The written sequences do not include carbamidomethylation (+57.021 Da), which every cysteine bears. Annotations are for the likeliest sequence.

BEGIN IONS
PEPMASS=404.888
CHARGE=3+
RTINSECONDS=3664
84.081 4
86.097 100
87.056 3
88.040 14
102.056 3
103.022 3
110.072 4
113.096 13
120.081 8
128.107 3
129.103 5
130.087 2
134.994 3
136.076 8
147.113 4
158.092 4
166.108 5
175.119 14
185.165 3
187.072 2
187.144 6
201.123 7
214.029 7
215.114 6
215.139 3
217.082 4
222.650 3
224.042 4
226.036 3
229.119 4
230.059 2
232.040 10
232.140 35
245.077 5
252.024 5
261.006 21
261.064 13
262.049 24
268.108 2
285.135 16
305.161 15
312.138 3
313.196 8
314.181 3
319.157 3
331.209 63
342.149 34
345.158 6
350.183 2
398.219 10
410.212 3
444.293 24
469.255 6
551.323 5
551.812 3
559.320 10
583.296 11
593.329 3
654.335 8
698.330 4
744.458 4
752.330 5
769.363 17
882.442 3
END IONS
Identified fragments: [(86.10, "imm L/I"), (87.06, "imm N"), (88.04, "imm D"), (110.07, "imm H"), (120.08, "imm F"), (158.09, "y1-NH3"), (166.11, "y3++"), (175.12, "y1"), (187.07, "AD internal"), (201.12, "DI-CO internal"), (215.11, "y2-NH3"), (222.65, "y4++"), (229.12, "DI internal"), (232.14, "y2"), (285.14, "b2"), (313.20, "y3-H2O"), (314.18, "y3-NH3"), (319.16, "b6-NH3++"), (331.21, "y3"), (398.22, "b3"), (444.29, "y4"), (469.26, "b4"), (559.32, "y5"), (583.30, "b5"), (654.34, "b6"), (752.33, "b7-NH3"), (769.36, "b7"), (882.44, "b8")]
Candidate peptides:
- FHLANADIVGR | near certain
Share of listed intensity explained: 62%
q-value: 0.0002
Protein match: ATP synthase-coupling factor 6, mitochondrial (WBGene00276813, A0A8R1UTB7)
Position in protein: 71-81

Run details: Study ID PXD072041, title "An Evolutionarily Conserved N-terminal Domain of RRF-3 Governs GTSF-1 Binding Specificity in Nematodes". The study covers Caenorhabditis briggsae and Pristionchus pacificus. The digest was prepared with trypsin. How were the spectra acquired? On Q Exactive Plus, using HCD.